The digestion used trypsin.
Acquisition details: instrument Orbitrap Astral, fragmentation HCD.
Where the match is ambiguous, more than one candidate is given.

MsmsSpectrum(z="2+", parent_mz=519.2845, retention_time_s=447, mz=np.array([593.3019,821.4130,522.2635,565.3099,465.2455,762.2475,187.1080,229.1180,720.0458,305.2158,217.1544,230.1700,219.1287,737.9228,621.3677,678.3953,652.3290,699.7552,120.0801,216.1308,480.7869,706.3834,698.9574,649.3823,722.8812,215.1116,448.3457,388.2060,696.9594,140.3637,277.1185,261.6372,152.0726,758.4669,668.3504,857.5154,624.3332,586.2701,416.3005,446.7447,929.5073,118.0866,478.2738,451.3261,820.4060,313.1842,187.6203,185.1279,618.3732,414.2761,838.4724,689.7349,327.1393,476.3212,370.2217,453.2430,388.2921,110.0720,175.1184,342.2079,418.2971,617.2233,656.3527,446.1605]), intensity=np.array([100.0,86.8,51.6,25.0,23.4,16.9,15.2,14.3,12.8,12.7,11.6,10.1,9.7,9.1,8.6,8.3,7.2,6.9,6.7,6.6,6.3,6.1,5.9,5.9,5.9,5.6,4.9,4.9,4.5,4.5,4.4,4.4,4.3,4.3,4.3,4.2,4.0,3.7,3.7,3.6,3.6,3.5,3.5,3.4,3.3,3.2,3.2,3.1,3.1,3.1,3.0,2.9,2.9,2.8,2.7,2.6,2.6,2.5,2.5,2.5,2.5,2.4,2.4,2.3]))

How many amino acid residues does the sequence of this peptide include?
Residues: 7.

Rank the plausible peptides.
{"[+304.2071]-C[+57.0215]GALDVV": "fairly confident"}

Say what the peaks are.
118.0866 y1; 185.1279 int(AL); 217.1544 y2; 229.1180 int(LD); 305.2158 whole tag; 465.2455 b1; 522.2635 b2; 565.3099 a3; 593.3019 b3; 678.3953 a4; 706.3834 b4; 821.4130 b5